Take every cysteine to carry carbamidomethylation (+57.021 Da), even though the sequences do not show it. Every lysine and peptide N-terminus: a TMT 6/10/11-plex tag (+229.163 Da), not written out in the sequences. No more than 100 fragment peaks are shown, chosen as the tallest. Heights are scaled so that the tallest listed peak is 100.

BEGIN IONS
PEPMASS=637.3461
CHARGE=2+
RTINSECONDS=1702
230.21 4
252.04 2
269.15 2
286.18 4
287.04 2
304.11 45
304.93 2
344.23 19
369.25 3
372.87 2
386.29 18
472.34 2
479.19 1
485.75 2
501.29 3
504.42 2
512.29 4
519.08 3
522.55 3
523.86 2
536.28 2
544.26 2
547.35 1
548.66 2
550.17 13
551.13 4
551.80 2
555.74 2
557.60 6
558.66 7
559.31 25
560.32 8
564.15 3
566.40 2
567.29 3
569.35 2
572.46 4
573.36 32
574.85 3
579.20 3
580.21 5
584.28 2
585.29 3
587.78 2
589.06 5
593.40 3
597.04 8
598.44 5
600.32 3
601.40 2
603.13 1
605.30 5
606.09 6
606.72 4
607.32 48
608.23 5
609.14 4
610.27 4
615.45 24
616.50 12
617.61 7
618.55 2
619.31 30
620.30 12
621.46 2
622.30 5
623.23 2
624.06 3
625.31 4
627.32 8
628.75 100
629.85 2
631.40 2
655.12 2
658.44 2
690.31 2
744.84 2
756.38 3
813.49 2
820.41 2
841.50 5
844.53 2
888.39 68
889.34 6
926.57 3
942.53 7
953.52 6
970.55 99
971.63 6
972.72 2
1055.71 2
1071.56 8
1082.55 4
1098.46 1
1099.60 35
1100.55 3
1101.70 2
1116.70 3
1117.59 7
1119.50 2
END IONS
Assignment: RPTWAEER
P(correct): 95%
Theoretical neutral mass: 1272.6778 Da | Error: -0.1 ppm | Intensity explained: 50% | Backbone bonds with an ion: 5 of 7 | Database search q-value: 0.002 | Taxon: Homo sapiens
What each peak is: 286.18 [y2-H2O]; 304.11 [y2]; 386.29 [b1]; 550.17 [b7(2+)]; 566.40 [b3-H2O]; 567.29 [b3-NH3]; 628.75 [p-H2O(2+)]; 690.31 [y5]; 813.49 [a5]; 841.50 [b5]; 888.39 [y7]; 889.34 [y7 iso1]; 942.53 [a6]; 953.52 [b6-NH3]; 970.55 [b6]; 971.63 [b6 iso1]; 1071.56 [a7]; 1082.55 [b7-NH3]; 1099.60 [b7]; 1100.55 [b7 iso1]

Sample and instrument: Taxonomy: Homo sapiens. Sample conditions: fraction: 18. Enzyme: trypsin. Data were collected with CID fragmentation on Orbitrap Fusion Lumos. MS2 resolution: low (0.5 m/z tolerance).